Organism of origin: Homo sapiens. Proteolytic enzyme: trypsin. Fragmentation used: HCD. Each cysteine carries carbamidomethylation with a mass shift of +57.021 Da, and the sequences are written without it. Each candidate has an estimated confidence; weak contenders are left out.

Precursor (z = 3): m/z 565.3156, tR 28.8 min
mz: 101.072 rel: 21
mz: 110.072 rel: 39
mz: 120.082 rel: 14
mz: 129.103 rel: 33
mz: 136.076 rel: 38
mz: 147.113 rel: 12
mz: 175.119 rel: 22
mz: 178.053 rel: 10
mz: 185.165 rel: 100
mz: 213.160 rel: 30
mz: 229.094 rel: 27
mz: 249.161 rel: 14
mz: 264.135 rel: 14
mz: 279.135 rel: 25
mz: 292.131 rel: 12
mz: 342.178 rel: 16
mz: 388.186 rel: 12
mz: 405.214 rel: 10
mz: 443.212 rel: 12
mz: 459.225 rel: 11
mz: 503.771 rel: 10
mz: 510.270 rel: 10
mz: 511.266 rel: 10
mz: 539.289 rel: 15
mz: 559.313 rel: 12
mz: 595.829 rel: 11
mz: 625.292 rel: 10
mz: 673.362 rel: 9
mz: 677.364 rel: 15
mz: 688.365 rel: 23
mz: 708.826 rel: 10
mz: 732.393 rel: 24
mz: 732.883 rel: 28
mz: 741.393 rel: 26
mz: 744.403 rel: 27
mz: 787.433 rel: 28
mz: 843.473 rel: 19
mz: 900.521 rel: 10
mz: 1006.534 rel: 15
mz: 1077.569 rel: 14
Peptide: VIQYLAYVASSHKSK
Assignment confidence: near certain
Calculated monoisotopic mass: 1692.9199 Da
Matched intensity: 67%
Backbone bonds with an ion: 9 of 14
Organism: Homo sapiens
Order taken from the database: V1-I2, S10-S14
Assignments: 101.072 -> immonium Q, 110.072 -> immonium H, 129.103 -> y1-H2O, 136.076 -> immonium Y, 147.113 -> y1, 185.165 -> a2, 213.160 -> b2, 264.135 -> internal QY-CO, 292.131 -> internal QY, 405.214 -> internal IQY, 503.771 -> y9²⁺, 539.289 -> y10²⁺, 559.313 -> p-H2O³⁺, 595.829 -> y11²⁺, 673.362 -> y6, 677.364 -> y12²⁺, 732.393 -> y13-H2O²⁺, 732.883 -> y13-NH3²⁺, 741.393 -> y13²⁺, 744.403 -> y7, 843.473 -> y8, 1006.534 -> y9, 1077.569 -> y10